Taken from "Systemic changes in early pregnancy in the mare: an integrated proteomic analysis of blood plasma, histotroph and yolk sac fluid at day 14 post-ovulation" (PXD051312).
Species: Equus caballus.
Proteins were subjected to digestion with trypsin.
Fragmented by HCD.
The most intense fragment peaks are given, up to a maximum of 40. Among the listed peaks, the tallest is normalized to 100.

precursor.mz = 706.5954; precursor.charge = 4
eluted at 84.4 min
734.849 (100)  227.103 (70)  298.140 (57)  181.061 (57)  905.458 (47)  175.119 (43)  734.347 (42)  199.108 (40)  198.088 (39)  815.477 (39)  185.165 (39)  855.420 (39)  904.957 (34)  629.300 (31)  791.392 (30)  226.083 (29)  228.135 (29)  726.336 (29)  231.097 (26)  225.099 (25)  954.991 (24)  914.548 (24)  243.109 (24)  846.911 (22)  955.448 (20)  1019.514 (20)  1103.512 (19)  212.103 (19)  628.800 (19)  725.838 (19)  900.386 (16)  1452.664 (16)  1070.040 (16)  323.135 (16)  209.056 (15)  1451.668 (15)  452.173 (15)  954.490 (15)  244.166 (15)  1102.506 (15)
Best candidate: QNPEAFTEVVQLPNHFSNRYYNR
Confidence in the match: 60%
Competing matches: anything else - 40%
Observed mass: 2822.352 Da
Labelled peaks: 298.140 [internal PEA], 175.119 [y1+], 734.347 [y11++], 791.392 [b20+++], 226.083 [b2-NH3+], 726.336 [y11-NH3++ isotope], 225.099 [b2-H2O+], 243.109 [b2+], 1103.512 [y8-NH3+ isotope], 628.800 [y9++], 725.838 [y11-NH3++], 323.135 [b3-NH3+], 1102.506 [y8-NH3+]